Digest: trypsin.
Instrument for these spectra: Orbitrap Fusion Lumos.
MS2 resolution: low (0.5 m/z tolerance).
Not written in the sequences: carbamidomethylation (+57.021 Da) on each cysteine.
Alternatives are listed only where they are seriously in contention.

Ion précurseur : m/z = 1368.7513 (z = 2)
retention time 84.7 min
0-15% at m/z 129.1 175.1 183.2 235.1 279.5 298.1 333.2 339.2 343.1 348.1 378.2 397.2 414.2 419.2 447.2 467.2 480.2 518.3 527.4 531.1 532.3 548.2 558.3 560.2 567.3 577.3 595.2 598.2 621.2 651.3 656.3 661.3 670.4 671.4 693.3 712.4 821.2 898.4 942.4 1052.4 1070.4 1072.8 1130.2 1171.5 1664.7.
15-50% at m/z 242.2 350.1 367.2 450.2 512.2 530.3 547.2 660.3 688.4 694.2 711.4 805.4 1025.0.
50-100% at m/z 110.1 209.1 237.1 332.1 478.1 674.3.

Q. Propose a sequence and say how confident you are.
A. HVLQPLPLSSPAVIITQHMPPGFTR - 99%

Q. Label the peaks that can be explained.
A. [(175.1, "y1"), (480.2, "y4"), (577.3, "y5"), (674.3, "y6"), (805.4, "y7"), (942.4, "y8"), (1070.4, "y9"), (1171.5, "y10"), (1664.7, "y15"), (1025.0, "y19++"), (1130.2, "y21++"), (237.1, "b2"), (350.1, "b3"), (478.1, "b4"), (688.4, "b6"), (898.4, "b8"), (560.2, "y5-NH3"), (656.3, "y6-H2O"), (1052.4, "y9-H2O"), (332.1, "b3-H2O"), (558.3, "b5-NH3"), (209.1, "a2"), (450.2, "a4"), (547.2, "a5"), (660.3, "a6"), (670.4, "b6-H2O or b13++")]